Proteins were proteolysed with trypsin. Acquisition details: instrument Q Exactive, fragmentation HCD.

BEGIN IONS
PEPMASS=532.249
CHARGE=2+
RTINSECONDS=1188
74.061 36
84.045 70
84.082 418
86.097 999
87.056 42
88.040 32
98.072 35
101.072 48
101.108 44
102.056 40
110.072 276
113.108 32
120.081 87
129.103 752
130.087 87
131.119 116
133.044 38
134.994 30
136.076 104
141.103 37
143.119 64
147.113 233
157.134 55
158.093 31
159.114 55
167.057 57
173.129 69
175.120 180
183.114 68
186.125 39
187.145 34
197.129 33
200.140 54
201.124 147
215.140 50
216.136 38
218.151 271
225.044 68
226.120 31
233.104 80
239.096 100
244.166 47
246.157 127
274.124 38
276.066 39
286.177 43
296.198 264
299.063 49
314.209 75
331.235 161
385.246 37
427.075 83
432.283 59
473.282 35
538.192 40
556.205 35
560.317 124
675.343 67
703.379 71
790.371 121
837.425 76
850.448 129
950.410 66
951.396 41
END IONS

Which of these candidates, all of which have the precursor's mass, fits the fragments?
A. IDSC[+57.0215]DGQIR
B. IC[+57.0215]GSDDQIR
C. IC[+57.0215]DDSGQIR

Option: C; peptide: IC[+57.0215]DDSGQIR. Matching b and y ions: 3 for A, 4 for B and 7 for C.

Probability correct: 0.99
Fragment assignments: 86.097 imm(L/I), 175.120 y1, 560.317 y5, 790.371 y7, 84.045 imm(Q-NH3), 675.343 y6, 950.410 y8, 101.072 imm(Q), 133.044 imm(C(cam)), 274.124 b2, 473.282 y4, 88.040 imm(D), 158.093 y1-NH3